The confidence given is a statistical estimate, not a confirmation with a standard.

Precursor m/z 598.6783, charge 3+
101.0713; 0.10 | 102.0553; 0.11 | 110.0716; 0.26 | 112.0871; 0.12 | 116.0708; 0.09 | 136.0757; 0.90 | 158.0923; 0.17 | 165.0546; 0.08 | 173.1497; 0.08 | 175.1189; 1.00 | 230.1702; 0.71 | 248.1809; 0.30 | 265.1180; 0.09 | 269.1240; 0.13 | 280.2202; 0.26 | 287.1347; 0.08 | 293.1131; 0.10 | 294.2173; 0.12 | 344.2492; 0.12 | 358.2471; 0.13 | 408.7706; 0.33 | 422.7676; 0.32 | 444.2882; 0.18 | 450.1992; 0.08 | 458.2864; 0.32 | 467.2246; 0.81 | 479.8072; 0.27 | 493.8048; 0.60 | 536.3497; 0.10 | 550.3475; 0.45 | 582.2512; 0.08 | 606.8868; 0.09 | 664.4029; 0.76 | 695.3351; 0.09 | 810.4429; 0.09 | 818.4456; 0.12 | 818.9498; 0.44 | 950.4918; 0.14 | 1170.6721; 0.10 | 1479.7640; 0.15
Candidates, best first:
1. [+229.1629]-K[+229.1629]QEAALLDYER (secure)
Mods: a TMT 6/10/11-plex tag on the N-terminus and a TMT 6/10/11-plex tag on K1
Calculated mass: 1793.0089 Da
Share of listed intensity explained: 70%
Taxon: Oryctolagus cuniculus
Neutral mass: 1793.013 Da
Order not fixed by the main ion series: Y9-E10
Ions assigned:
  101.0713 immonium Q
  102.0553 immonium E
  112.0871 immonium R-NH3
  136.0757 immonium Y
  158.0923 y1-NH3
  175.1189 y1
  230.1702 tag ion
  265.1180 int(YE-CO)
  287.1347 y2-NH3
  293.1131 int(YE)
  294.2173 b1 2+
  358.2471 b2 2+
  422.7676 b3 2+
  450.1992 y3-NH3
  458.2864 b4 2+
  467.2246 y3
  493.8048 b5 2+
  550.3475 b6 2+
  582.2512 y4
  606.8868 b7 2+
  664.4029 b8 2+
  695.3351 y5
  950.4918 y8

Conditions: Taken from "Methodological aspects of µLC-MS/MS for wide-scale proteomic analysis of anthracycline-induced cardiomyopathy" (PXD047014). Organism(s): Oryctolagus cuniculus. LV myocardium lysed in SDC/urea, TCEP/MMTS, acetone precipitation, Lys-C/trypsin digestion, TMT 10-plex labelling and pooling, high-pH reversed-phase fractionation, microflow (HALO C18, 1 mm) or nanoflow LC on Q Exactive Plus, positive mode MS2. Sample details: strain: New Zealand White; material: left ventricular myocardium; tmt channels: daunorubicin-treated and saline control, 3 animals each. Digestion of the proteins employed trypsin. Dissociation method: HCD.